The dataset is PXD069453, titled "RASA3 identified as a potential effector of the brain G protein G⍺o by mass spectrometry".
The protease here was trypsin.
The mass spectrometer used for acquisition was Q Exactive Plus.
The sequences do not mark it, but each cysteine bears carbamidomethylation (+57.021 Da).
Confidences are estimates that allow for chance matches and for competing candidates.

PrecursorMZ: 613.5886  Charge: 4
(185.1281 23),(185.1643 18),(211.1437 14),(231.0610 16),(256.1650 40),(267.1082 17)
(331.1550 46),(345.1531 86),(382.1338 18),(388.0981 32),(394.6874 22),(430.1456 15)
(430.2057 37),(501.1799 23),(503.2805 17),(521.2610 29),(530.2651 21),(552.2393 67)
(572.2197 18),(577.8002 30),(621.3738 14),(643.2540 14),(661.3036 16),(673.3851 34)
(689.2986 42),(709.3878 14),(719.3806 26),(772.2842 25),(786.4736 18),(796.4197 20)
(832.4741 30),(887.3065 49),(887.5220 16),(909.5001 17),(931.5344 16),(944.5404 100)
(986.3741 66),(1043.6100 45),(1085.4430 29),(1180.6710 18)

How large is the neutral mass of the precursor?
The calculation (m/z − 1.00728) × 4 returns 2450.325 Da.

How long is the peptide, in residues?
It contains 23 residues.

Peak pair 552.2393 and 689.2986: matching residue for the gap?
The step is 137.0593; histidine (H) has residue mass 137.0589 and matches it.

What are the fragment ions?
y4 503.2805 | y6 673.3851 | y7 786.4736 | y8 887.5220 | y9 944.5404 | y10 1043.6100 | y11 1180.6710 | b2 267.1082 | b3 382.1338 | b5 552.2393 | b6 689.2986 | b6 2+ 345.1531 | b7 2+ 394.6874 | b8 2+ 430.2057 | b10 2+ 530.2651 | b10-H2O 2+ 521.2610 | b11-H2O 2+ 577.8002 | a6 661.3036 | internal AL 185.1281

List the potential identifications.
HEDLGHVALSLVHVGTLGIEQVK [0.99]

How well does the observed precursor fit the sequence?
The m/z should be 613.5893 in theory, so the error is -1.2 ppm.